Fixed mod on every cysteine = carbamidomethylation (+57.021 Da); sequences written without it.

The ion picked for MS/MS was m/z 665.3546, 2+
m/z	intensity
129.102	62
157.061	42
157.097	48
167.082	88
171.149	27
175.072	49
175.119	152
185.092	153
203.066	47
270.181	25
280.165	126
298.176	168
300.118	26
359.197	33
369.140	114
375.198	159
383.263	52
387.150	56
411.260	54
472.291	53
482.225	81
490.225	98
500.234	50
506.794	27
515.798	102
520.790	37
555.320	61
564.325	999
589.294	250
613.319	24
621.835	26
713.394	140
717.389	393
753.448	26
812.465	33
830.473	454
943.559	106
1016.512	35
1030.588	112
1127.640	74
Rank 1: SDPSIIKVDAER - near certain, 99%
Modified residues: none
Elemental formula: C56H96N16O21
Cleavages seen: 10 of 11
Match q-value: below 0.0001
Protein's organism: Frankia alni
Order not fixed by the main ion series: A10-E11
Annotated peaks: 157.097 = internal PS-CO; 167.082 = internal PS-H2O; 175.072 = a2; 175.119 = y1; 185.092 = internal PS; 203.066 = b2; 280.165 = internal PSI-H2O; 298.176 = internal PSI; 300.118 = b3; 359.197 = y6++; 369.140 = b4-H2O; 375.198 = y3; 387.150 = b4; 411.260 = internal PSII; 482.225 = b5-H2O; 490.225 = y4; 500.234 = b5; 506.794 = y9-H2O++; 515.798 = y9++; 555.320 = y10-H2O++; 564.325 = y10++; 589.294 = y5; 613.319 = b6; 621.835 = y11++; 717.389 = y6; 812.465 = y7-H2O; 830.473 = y7; 943.559 = y8; 1030.588 = y9; 1127.640 = y10

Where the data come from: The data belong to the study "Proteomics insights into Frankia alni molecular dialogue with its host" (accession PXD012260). This one is from Frankia alni ACN14a. Sample details: strain: ACN14a. Cleaved with trypsin. Spectrometer: Q Exactive.